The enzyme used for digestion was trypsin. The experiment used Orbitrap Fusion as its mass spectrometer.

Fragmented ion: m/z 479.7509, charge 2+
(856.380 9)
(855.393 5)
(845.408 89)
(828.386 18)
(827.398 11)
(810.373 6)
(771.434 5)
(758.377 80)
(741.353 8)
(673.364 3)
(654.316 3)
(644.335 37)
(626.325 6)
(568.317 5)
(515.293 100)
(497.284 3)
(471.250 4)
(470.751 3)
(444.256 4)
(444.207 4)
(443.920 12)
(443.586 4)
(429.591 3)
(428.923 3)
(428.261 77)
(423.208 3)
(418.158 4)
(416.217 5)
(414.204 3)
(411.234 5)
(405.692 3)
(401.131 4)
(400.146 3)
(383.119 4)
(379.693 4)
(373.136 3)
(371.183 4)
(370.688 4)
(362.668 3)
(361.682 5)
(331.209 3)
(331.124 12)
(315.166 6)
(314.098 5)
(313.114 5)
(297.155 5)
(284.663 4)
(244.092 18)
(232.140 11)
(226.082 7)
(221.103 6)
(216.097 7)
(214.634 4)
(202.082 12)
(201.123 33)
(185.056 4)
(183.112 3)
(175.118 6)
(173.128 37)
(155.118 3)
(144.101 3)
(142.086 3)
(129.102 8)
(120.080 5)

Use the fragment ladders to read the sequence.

The precursor ion at m/z 479.7509 carries charge 2+, so its neutral mass is 957.487 Da.

y series, reading in from the C-terminus, initial value water plus a proton (19.018):
y1 175.118: +156.100 = R
y2 232.140: +57.022 = G
y3 331.209: +99.069 = V
y4 428.261: +97.052 = P
y5 515.293: +87.032 = S
y6 644.335: +129.042 = E
y7 758.377: +114.042 = N
y8 845.408: +87.031 = S
The gap from the last y ion to the whole peptide (MH+) is 113.09, which corresponds to L/I

b fragments, read from the N-terminus, starting with one proton (1.007):
b2 201.123: +200.116 = a mass that would fit L/I + S, or T + V
b3 315.166: +114.043 = N
b4 444.207: +129.041 = E

This spectrum was matched to ISNESPVGR, which has a computed mass of 957.488 Da. Note that the steps do not separate L from I.

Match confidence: 99%
Peak identities: y5 = 515.293; y8 = 845.408; y7 = 758.377; y4 = 428.261; a2 = 173.128; y6 = 644.335; b2 = 201.123; y8-NH3 = 828.386; NE internal = 244.092; SNE internal = 331.124; SN internal = 202.082; y2 = 232.140; y8-H2O = 827.398; y7-NH3 = 741.353; NE-CO internal = 216.097; NE-H2O internal = 226.082; y1 = 175.118; b3 = 315.166; y6-H2O = 626.325; b3-H2O = 297.155; y4-NH3 = 411.234; SNE-H2O internal = 313.114; b4 = 444.207; y7-H2O²⁺ = 370.688; y7-NH3²⁺ = 371.183; y4²⁺ = 214.634; y7²⁺ = 379.693; SNES internal = 418.158; b2-H2O = 183.112; y8-H2O²⁺ = 414.204; y3 = 331.209; y8²⁺ = 423.208; y5-H2O = 497.284